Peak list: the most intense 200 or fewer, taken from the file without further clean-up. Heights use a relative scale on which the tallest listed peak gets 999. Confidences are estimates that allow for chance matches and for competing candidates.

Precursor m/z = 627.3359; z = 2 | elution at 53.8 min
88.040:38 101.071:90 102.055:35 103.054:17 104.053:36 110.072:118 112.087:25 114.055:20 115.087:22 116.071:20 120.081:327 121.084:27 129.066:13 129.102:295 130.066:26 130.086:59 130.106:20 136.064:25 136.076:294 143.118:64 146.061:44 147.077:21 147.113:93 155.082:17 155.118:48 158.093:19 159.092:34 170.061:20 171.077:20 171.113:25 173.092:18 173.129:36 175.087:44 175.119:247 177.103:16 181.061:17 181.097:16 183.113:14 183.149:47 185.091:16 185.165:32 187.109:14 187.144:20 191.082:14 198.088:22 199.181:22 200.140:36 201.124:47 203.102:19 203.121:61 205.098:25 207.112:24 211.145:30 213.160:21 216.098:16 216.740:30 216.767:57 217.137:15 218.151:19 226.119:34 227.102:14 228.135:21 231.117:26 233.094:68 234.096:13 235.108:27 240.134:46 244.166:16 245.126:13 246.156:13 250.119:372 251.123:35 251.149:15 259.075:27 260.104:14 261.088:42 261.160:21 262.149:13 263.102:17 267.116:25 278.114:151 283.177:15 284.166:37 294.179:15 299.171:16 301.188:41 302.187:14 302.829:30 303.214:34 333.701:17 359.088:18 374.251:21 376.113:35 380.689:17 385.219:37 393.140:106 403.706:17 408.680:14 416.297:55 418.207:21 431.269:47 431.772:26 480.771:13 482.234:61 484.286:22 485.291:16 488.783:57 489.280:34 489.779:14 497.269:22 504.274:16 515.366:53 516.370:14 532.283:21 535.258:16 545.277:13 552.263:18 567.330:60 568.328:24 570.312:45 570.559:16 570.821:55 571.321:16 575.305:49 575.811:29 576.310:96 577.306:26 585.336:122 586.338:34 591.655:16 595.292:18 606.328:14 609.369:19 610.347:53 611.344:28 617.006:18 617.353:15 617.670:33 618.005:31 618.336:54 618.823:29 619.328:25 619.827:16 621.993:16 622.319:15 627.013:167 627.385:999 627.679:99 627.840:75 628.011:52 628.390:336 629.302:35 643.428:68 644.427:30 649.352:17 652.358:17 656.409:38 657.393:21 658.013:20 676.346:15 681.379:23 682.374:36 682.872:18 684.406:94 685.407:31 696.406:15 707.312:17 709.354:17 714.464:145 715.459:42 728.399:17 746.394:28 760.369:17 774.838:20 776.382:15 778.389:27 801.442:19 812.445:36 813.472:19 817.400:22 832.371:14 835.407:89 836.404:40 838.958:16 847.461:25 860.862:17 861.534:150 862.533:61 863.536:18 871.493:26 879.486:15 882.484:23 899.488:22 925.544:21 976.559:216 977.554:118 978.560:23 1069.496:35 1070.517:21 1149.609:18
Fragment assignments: y1+ +R = 175.119, y2+ +K = 303.214, y3+ +L = 416.297, y4+ +V = 515.366, y5+ +Q = 643.428, y6+ +A = 714.464, y7+ +F = 861.534, y7++ = 431.269, y8+ +D = 976.559, y8++ = 488.783, y9++ +Y = 570.312, b2+ +NY = 278.114, b3+ +D = 393.140, y1-NH3+ = 158.093, b2-H2O+ = 260.104, b2-NH3+ = 261.088, b3-NH3+ = 376.113, a2+ = 250.119, precursor-H2O++ = 618.336, precursor-NH3++ = 618.823, int VL-CO = 185.165, int QV-CO = 200.140, int VL = 213.160, int QV = 228.135, int DF-CO = 235.108, int DF = 263.102, int AQV = 299.171, immonium D = 88.040, immonium Q = 101.071, immonium R-NH3 = 112.087, immonium F = 120.081, immonium Y = 136.076, immonium F iso1 = 121.084, a2+ iso1 = 251.123, y7++ iso1 = 431.772, y8++ iso1 = 489.280, y8++ iso2 = 489.779, y4+ iso1 = 516.370, precursor-NH3++ iso1 = 619.328, precursor-NH3++ iso2 = 619.827, y5+ iso1 = 644.427, y7+ iso1 = 862.533, y7+ iso2 = 863.536, y8+ iso1 = 977.554, y8+ iso2 = 978.560
Best candidate: NYDFAQVLKR
Est. probability: 99%
PTMs: none | Calculated monoisotopic mass: 1252.6564 Da | Cleavages seen: 9 of 9 | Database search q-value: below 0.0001 | Observed mass: 1252.657 Da | Order not shown by the fragments: none

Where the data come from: Sampled organism(s): Mus musculus. Conditions of this sample: strain: NRAS-mutated mouse melanoma cells; material: cultured melanoma cells; medium: HAM F-12 with 10% fetal bovine serum; extract: anti-ARAF immunoprecipitation, on-bead tryptic digest. The protein sample was treated with trypsin for digestion. Mass spectrometer: Q Exactive HF-X. Fragmentation method: HCD.